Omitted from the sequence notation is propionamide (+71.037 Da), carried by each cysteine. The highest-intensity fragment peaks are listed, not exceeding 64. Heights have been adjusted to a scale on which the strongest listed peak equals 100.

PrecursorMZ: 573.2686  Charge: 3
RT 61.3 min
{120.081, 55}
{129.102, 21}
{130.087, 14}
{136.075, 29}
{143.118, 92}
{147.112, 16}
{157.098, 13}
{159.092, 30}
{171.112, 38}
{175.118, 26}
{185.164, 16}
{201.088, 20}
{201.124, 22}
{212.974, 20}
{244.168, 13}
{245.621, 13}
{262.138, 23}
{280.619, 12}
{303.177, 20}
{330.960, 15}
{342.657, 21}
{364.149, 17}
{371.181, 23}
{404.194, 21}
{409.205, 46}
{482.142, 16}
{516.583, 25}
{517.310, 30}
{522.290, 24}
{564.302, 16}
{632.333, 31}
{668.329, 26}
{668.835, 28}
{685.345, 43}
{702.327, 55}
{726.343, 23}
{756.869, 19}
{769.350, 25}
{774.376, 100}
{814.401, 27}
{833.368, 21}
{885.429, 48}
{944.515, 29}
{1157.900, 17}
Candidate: KM[Oxidation]GAPGSGMAEYLFDK
Assignment confidence: high
Not ruled out: none
PTMs: oxidation on M2
Chemical formula: C75H116N18O24S2
Calculated monoisotopic mass: 1716.7851 Da
Error: -0.7 ppm
Matched intensity: 41%
Backbone bonds with an ion: 9 of 15
Neutral mass: 1716.784 Da
Assigned peaks: y1+ 147.11; y2+ 262.14; y3+ 409.21; y4+ 522.29; y5+ 685.35; y6+ 814.40; y7+ 885.43; b4+ 404.19; b8+ 702.33; b9+ 833.37; y1-H2O+ 129.10; y1-NH3+ 130.09; y5-NH3+ 668.33; b8-H2O++ 342.66; internal AEY 364.15; imm. F 120.08; imm. Y 136.08

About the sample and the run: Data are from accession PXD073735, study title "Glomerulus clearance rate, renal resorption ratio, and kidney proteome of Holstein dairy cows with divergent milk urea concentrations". Sampled organism(s): Bos taurus. Sample details: strain: German Holstein; material: kidney cortex and medulla; medium: total mixed ration, 15% crude protein. The digesting enzyme was trypsin. The experiment used Q Exactive HF as its mass spectrometer.